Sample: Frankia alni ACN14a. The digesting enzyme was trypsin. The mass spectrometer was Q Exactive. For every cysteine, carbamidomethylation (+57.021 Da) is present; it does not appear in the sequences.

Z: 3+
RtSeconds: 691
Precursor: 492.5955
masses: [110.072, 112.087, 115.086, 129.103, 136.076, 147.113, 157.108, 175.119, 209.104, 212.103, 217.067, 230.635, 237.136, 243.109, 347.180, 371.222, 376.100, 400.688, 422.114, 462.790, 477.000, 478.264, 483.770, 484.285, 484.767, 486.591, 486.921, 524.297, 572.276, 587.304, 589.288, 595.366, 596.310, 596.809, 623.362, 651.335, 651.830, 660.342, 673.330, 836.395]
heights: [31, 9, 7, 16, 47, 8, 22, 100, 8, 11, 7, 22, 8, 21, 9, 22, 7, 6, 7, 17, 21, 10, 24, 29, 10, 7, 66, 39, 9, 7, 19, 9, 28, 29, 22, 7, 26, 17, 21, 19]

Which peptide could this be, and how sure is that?
RQPAAVYTERER
Posterior probability: 0.99

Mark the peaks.
- y1, 175.119
- y3²⁺, 230.635
- y10²⁺, 596.310
- y11²⁺, 660.342
- b5, 524.297
- b6, 623.362
- b11²⁺, 651.335
- y1-H2O, 157.108
- y4-NH3, 572.276
- y5-NH3, 673.330
- y6-NH3, 836.395
- y10-H2O²⁺, 587.304
- y11-NH3²⁺, 651.830
- a6, 595.366
- precursor-H2O³⁺, 486.591
- precursor-NH3³⁺, 486.921
- immonium R-NH3, 112.087
- immonium Y, 136.076
- y10²⁺ 13C, 596.809

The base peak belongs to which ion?
m/z 175.119 corresponds to y1, i.e. the last residue (R), charge 1+.

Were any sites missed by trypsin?
Missed sites: 2, after R1 and R10.

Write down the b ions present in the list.
b5, b6 and b11.